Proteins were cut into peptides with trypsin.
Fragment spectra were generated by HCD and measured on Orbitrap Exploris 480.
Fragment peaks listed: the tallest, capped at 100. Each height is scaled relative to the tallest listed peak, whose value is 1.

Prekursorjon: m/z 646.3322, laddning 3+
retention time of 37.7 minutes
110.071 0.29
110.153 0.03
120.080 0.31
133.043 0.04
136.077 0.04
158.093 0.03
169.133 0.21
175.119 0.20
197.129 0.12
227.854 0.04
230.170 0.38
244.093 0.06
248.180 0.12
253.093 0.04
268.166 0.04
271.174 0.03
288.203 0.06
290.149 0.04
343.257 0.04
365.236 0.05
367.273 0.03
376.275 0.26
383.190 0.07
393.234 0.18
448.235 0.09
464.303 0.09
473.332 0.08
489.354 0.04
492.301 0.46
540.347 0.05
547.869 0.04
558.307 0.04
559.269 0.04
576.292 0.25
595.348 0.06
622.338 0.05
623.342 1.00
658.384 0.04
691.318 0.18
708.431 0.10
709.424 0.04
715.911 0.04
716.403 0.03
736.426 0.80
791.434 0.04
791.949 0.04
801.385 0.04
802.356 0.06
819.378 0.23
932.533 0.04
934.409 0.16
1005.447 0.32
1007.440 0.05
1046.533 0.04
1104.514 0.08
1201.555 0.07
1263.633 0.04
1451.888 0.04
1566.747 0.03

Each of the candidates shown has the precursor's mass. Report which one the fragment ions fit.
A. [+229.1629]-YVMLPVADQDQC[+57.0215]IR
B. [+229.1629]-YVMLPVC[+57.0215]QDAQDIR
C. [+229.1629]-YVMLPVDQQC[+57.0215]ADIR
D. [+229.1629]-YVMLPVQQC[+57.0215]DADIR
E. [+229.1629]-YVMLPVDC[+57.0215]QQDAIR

Answer: A, [+229.1629]-YVMLPVADQDQC[+57.0215]IR.

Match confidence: near certain, 99%
Assigned peaks: 623.342 [b3], 736.426 [b4], 492.301 [b2], 230.170 [tag ion], 1005.447 [y8], 576.292 [y4], 819.378 [y6], 169.133 [int(PV-CO)], 175.119 [y1], 393.234 [b1], 691.318 [y5], 934.409 [y7], 197.129 [int(PV)], 708.431 [a4], 448.235 [y3], 464.303 [a2], 1104.514 [y9], 383.190 [int(PVAD)], 1201.555 [y10], 802.356 [y6-NH3], 595.348 [a3], 244.093 [int(DQ)], 288.203 [y2], 365.236 [a1], 559.269 [y4-NH3], 133.043 [imm(C(cam))], 136.077 [imm(Y)], 268.166 [int(PVA)], 271.174 [y2-NH3], 158.093 [y1-NH3]